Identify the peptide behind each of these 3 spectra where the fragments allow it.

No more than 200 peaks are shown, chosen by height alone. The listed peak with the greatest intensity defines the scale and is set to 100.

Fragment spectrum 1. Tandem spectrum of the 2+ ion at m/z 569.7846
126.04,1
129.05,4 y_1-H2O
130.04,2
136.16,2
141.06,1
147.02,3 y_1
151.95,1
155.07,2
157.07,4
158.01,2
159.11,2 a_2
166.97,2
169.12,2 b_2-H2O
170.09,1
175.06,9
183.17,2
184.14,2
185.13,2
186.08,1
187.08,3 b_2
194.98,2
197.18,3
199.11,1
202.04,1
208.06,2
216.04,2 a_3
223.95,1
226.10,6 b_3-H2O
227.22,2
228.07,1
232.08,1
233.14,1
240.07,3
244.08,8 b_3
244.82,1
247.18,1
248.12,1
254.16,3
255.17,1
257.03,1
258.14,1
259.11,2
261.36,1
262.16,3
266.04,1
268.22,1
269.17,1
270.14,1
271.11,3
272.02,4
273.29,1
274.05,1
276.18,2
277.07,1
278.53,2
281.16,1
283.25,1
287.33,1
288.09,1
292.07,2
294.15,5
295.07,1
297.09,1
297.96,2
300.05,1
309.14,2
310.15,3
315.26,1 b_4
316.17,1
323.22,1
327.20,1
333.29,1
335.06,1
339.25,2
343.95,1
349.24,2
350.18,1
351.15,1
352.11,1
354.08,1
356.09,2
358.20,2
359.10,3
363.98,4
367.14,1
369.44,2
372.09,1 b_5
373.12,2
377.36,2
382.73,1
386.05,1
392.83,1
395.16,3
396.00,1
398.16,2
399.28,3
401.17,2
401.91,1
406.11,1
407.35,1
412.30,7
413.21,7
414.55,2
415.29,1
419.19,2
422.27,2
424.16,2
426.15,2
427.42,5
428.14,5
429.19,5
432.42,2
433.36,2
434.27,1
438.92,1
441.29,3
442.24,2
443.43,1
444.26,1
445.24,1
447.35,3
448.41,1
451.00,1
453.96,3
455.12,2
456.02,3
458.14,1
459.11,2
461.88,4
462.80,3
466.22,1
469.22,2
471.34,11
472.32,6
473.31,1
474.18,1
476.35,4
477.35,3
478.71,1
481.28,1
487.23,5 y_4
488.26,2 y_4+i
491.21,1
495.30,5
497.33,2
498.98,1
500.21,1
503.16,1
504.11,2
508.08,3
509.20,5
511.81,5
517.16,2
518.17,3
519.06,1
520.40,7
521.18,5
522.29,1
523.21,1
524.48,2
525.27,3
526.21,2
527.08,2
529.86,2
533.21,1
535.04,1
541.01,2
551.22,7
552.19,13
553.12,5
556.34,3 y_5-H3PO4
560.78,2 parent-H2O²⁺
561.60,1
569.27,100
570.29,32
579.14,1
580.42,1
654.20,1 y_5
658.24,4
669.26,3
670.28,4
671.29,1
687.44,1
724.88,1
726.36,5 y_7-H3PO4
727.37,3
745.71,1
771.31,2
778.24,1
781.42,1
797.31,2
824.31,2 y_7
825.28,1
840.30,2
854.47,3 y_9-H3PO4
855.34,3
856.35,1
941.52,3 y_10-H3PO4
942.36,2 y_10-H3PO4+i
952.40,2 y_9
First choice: VSGAGLS(ph)PSRK (prob. 0.99)
Protein's organism: Mus musculus
Neutral mass: 1137.555 Da

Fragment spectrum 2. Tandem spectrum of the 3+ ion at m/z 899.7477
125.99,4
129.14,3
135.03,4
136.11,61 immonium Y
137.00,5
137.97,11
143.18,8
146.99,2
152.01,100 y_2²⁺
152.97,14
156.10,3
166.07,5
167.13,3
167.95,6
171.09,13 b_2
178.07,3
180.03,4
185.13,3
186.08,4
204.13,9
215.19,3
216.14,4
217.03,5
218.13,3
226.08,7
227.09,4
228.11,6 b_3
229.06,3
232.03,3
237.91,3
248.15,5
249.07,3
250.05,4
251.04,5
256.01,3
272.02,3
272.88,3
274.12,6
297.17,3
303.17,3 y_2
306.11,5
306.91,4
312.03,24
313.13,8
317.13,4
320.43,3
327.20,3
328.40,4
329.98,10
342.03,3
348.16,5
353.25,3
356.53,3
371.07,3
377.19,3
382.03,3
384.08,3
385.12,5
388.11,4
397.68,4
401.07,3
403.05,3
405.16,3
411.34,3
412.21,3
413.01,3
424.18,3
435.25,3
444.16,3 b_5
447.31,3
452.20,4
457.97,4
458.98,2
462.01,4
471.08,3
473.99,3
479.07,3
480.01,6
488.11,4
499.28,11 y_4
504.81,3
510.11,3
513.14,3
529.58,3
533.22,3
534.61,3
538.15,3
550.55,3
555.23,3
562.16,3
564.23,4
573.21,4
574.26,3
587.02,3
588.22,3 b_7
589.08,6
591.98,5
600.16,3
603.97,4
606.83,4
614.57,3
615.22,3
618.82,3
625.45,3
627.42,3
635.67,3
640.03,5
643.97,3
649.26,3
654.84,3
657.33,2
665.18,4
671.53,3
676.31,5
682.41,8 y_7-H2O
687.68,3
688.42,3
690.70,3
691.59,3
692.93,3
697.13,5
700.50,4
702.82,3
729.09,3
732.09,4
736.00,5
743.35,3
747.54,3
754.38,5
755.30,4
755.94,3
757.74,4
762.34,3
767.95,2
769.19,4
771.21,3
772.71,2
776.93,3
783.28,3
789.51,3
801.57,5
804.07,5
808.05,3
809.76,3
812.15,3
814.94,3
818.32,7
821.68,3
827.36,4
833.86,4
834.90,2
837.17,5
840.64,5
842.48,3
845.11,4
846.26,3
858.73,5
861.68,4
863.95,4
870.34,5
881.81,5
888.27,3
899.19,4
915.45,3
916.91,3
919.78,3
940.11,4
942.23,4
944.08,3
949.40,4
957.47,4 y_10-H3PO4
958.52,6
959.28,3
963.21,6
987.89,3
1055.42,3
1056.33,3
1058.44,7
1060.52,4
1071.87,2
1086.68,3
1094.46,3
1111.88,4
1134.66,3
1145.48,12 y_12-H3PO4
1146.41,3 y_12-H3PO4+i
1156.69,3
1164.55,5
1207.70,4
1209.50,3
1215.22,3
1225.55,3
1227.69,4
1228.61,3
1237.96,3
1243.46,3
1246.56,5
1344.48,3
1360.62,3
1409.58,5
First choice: VAGSEGSSSTLVDYTSTSS(ph)TGGSPVRK (prob. 0.35); alternatively VAGSEGSSSTLVDYTSTSSTGGS(ph)PVRK (prob. 0.20); alternatively VAGSEGSSSTLVDYTSTS(ph)STGGSPVRK (prob. 0.15); alternatively VAGSEGSSSTLVDYTST(ph)SSTGGSPVRK (prob. 0.15)
Positional isomers that this scan does not fully resolve.
Protein's organism: Mus musculus
Neutral mass: 2696.221 Da

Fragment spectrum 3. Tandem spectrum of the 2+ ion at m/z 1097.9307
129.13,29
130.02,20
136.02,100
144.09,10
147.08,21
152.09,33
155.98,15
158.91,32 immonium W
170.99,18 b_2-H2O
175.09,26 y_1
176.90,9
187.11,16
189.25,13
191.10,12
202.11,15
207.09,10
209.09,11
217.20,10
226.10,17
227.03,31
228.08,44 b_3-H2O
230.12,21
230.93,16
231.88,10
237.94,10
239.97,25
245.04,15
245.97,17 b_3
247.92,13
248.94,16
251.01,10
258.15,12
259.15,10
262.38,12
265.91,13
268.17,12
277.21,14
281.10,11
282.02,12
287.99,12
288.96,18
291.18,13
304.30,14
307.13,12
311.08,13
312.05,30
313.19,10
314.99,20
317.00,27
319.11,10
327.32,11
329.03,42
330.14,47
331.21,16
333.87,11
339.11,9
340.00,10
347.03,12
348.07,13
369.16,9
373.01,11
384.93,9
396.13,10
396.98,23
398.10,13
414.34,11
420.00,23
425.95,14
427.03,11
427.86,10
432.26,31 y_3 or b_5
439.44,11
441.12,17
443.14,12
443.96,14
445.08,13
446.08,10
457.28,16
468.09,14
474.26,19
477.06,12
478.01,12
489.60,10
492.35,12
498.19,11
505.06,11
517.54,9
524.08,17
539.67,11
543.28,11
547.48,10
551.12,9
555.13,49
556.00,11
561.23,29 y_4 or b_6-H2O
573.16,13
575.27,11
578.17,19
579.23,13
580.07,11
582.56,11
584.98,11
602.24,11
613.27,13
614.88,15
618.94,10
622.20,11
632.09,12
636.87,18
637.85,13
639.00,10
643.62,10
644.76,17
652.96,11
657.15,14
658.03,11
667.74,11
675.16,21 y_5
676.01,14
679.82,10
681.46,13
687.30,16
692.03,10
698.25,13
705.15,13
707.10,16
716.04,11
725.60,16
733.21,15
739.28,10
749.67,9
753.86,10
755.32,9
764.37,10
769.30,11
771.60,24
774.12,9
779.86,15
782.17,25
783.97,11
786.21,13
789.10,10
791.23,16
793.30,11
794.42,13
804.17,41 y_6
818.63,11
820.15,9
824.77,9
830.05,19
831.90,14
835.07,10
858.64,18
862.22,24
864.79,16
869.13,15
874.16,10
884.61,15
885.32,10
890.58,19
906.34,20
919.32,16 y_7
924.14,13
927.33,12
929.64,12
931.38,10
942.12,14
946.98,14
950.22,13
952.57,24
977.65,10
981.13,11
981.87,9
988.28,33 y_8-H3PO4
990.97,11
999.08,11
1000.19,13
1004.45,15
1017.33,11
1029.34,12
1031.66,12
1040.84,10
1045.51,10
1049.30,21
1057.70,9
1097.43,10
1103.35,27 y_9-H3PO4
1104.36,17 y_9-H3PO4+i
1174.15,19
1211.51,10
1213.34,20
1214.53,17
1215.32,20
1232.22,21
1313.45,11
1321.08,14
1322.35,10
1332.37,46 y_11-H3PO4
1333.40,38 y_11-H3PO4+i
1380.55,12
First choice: STGVSFWTQDS(ph)DENEQER (prob. 0.90); alternatively STGVSFWT(ph)QDSDENEQER (prob. 0.05)
Positional isomers that this scan does not fully resolve.
Protein's organism: Mus musculus
Neutral mass: 2193.847 Da

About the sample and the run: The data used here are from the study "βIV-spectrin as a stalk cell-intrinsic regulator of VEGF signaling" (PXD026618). This one is from Mus musculus. Measurements were performed with Orbitrap Fusion Lumos as the instrument. MS2 resolution: low (0.5 m/z tolerance).